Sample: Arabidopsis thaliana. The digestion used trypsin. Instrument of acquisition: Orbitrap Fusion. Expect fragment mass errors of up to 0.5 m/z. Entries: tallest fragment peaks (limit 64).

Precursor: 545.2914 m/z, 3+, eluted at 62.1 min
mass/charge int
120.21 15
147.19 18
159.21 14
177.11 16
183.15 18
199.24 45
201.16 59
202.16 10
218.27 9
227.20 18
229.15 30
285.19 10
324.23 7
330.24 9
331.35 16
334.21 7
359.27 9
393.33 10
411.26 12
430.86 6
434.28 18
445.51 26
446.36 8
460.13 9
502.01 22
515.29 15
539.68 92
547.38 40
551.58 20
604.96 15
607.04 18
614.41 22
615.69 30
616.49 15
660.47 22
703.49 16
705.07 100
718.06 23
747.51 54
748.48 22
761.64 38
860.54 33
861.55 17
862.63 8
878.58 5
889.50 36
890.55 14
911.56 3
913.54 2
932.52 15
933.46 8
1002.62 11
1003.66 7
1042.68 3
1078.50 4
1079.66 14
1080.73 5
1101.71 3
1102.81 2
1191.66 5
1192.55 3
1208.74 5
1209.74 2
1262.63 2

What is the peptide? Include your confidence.
1. QAGFEVIWEKDLAK, almost certain

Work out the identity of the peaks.
120.21: F immonium
147.19: y1
159.21: W immonium
183.15: b2-NH3
201.16: y2-NH3
218.27: y2
229.15: a3
331.35: y3
411.26: y10(3+)
445.51: y7(2+)
460.13: y11(3+)
502.01: y8(2+)
515.29: b5-H2O
539.68: prec-H2O(3+)
551.58: y9(2+)
607.04: y10-H2O(2+)
614.41: b6-H2O
615.69: y10(2+)
703.49: y6
718.06: y12(2+)
889.50: y7
890.55: y7+i
913.54: b8-H2O
1002.62: y8
1003.66: y8+i
1101.71: y9
1102.81: y9+i

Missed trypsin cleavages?
The sequence shows 1: after K10.

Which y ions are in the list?
y1, y2, y3, y6, y7, y8, y9, y10, y11 and y12.